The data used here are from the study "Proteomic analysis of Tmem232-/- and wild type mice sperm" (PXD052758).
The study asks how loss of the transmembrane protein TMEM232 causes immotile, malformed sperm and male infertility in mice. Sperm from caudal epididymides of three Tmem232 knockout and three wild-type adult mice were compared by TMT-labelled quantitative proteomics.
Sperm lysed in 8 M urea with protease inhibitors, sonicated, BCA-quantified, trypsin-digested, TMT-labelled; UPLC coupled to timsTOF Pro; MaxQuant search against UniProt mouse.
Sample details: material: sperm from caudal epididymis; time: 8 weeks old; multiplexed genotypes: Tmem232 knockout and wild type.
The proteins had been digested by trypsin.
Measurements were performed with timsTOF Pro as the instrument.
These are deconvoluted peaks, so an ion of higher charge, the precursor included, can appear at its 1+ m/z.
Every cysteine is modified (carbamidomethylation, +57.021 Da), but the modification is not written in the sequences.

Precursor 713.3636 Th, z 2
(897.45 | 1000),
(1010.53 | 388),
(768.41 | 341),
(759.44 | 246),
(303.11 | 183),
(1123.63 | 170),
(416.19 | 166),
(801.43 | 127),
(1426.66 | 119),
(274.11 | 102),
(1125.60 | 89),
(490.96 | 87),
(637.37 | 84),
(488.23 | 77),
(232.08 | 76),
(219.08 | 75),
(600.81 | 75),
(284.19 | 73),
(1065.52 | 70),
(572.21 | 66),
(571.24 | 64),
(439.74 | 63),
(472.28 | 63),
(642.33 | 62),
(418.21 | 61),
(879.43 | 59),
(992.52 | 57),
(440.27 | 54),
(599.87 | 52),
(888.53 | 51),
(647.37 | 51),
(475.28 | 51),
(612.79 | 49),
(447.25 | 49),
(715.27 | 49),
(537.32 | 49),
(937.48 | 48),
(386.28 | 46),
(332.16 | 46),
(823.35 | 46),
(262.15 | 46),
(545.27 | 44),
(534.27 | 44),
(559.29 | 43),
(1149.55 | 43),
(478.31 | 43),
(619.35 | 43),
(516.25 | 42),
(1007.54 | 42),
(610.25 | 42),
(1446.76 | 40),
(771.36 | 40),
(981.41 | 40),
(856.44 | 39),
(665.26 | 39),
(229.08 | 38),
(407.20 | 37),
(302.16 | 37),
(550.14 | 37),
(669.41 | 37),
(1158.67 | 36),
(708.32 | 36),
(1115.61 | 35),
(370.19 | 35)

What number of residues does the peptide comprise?
It contains 12 residues.

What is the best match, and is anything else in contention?
AACLLEMTTFLR - very high, 99%

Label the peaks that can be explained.
897.45 -> y7, 1010.53 -> y8, 768.41 -> y6, 303.11 -> b3, 1123.63 -> y9, 416.19 -> b4, 637.37 -> y5, 232.08 -> int. AC, 642.33 -> y10 2+, 879.43 -> y7-H2O, 992.52 -> y8-H2O, 619.35 -> y5-H2O, 516.25 -> int. CLLE, 771.36 -> b7-H2O

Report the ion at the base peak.
The ion y7 gives the peak at m/z 897.45; it corresponds to the last 7 residues (EMTTFLR), charge 1+.

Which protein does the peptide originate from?
Cilia- and flagella-associated protein 43 (Cfap43, E9Q7R9), residues 1408 to 1419.

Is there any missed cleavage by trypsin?
Zero.

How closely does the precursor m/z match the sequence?
Referenced to the computed m/z of 713.3651, the error is -2.1 ppm.